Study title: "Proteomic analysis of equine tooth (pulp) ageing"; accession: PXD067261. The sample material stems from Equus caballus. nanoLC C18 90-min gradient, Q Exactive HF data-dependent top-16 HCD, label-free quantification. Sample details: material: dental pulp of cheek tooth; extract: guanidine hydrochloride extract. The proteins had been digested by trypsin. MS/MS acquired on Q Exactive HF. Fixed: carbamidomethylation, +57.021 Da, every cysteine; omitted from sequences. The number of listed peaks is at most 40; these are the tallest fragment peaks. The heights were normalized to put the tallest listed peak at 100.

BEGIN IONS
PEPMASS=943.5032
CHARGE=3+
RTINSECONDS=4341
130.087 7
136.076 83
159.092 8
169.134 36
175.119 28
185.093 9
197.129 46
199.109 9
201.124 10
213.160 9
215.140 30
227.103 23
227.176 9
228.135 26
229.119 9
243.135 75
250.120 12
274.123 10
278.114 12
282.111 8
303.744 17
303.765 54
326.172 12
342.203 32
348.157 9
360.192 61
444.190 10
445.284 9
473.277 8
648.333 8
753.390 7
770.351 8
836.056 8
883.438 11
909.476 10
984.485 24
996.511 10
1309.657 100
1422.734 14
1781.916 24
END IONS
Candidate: LEVLNYTTIPVYLPEVTIGAHQSDR, probability 0.90
Formula: C128H202N32O40; Theoretical neutral mass: 2827.4756 Da; Mass error: +4.3 ppm; Intensity explained: 78%; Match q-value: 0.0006; Measured neutral mass: 2827.488 Da
Fragment matches:
175.119	y1
770.351	y7
883.438	y8
984.485	y9
1309.657	y12
1422.734	y13
1781.916	y16
243.135	b2
342.203	b3
215.140	a2
169.134	internal-PV-CO
197.129	internal-PV
199.109	internal-PE-CO
201.124	internal-VT
213.160	internal-VL
227.103	internal-PE
228.135	internal-LN
229.119	internal-EV
250.120	internal-NY-CO
278.114	internal-NY
326.172	internal-PEV
360.192	internal-PVY
473.277	internal-IPVY
136.076	Imm-Y